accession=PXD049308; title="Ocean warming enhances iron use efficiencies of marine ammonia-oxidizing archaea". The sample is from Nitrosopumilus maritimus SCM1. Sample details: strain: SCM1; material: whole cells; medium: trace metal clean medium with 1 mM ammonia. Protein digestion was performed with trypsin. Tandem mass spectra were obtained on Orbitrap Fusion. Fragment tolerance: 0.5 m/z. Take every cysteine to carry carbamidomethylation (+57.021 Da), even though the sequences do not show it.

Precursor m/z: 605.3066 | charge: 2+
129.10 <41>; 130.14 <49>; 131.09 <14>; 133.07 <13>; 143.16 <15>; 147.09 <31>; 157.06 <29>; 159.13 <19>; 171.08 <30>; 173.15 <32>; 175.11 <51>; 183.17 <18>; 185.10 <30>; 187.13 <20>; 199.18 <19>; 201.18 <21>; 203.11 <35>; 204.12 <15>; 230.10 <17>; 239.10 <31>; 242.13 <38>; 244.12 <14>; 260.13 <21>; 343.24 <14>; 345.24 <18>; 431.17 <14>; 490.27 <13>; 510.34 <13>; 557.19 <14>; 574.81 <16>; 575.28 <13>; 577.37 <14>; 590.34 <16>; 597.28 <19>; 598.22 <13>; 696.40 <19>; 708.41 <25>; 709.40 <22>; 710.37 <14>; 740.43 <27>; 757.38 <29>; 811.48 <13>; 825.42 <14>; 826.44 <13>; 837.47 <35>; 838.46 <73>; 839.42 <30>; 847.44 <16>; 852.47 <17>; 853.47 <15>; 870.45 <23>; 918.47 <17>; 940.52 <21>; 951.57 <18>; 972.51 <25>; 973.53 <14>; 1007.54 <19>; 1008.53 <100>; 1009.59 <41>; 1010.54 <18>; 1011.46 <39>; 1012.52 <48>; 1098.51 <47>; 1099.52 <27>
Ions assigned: 147.09 y1 +K; 490.27 y4 +TIE; 577.37 y5 +S; 708.41 y6 +M; 837.47 y7 +E; 1007.54 y9 +GI; 203.11 b2 +TT; 260.13 b3 +G; 129.10 y1-H2O; 185.10 b2-H2O; 242.13 b3-H2O; 175.11 a2; 345.24 a4
Call: TTGIEMSTIEK (0.99)
Modified residues: none; Elemental formula: C50H88N12O20S; Error: +2.3 ppm; Bond coverage: 7 of 10; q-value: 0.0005; Species: Nitrosopumilus maritimus; Measured neutral mass: 1208.599 Da; Residues whose order the peaks leave open: T8-E10